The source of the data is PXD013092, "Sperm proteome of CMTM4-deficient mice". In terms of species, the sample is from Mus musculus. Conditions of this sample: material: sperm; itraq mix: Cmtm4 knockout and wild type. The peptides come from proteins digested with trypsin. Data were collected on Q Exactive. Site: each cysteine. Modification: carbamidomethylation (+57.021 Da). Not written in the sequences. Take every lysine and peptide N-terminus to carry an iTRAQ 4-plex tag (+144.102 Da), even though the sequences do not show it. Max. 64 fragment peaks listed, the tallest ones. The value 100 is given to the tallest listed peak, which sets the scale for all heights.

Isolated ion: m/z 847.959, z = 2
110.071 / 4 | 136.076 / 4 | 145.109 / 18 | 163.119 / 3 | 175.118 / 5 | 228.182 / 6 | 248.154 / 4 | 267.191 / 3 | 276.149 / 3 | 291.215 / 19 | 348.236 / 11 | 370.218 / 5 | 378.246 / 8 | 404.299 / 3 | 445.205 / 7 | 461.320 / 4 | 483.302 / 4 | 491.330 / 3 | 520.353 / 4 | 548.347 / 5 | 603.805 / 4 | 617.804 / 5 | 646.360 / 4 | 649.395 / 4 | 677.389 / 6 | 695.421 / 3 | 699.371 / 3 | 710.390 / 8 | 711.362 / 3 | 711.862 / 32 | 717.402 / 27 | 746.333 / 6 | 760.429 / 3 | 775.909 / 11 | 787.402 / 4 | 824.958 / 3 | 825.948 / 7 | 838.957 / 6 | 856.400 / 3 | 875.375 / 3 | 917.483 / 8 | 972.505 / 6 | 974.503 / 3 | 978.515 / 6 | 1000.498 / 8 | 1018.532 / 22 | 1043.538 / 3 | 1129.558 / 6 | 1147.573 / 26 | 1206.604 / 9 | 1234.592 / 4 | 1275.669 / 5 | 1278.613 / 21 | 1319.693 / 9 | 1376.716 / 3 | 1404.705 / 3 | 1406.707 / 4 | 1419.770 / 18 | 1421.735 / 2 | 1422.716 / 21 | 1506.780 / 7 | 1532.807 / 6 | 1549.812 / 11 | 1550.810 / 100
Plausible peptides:
1. MKETAEAYLGK, carrying a sodium ion in place of a proton (+21.982 Da) at an undetermined site: fairly high, 90%
From protein: Endoplasmic reticulum chaperone BiP (Hspa5, P20029)
Location: 154-164
Species: Mus musculus
Neutral mass: 1693.903 Da
Matched peaks: {"1147.573": "y9", "1018.532": "y8", "291.215": "y1", "145.109": "tag ion", "1419.770": "y10", "348.236": "y2", "1206.604": "a8", "710.390": "y10^2", "917.483": "y7", "1000.498": "b6", "1129.558": "y9-H2O", "677.389": "b3", "838.957": "p-H2O^2", "972.505": "a6", "548.347": "b2", "617.804": "b8^2", "520.353": "a2", "1234.592": "b8", "136.076": "imm. Y", "248.154": "a1", "461.320": "y3", "649.395": "a3", "695.421": "y5", "1376.716": "a10", "1404.705": "b10", "760.429": "b4-H2O", "276.149": "b1"}